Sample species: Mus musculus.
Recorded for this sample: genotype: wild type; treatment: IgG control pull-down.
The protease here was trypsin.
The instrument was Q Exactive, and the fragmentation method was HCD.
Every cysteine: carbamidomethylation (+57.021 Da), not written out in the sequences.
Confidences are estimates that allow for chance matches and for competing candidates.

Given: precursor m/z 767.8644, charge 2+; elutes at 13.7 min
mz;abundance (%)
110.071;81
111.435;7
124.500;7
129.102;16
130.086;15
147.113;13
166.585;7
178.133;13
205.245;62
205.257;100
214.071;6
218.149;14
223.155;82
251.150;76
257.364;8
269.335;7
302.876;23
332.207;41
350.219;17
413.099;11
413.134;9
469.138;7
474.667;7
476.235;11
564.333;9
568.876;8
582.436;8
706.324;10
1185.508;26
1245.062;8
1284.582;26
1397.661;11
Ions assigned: y1 +K at 147.113, y2 +A at 218.149, y4 +EE at 476.235, y6 +TE at 706.324, y10 at 1185.508, y11 +V at 1284.582, y12 +L at 1397.661, b2 +HL at 251.150, b3 +V at 350.219, y1-H2O at 129.102, y1-NH3 at 130.086, b3-H2O at 332.207, a2 at 223.155, imm H at 110.071
Candidates:
1) HLVGVCYTEEEAK | 0.99
PTMs: only the fixed ones
Theoretical neutral mass: 1533.7133 Da
Matched intensity: 59%
Cleavages seen: 7 of 12
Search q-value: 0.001
Order not shown by the fragments: G4-Y7, T8-E9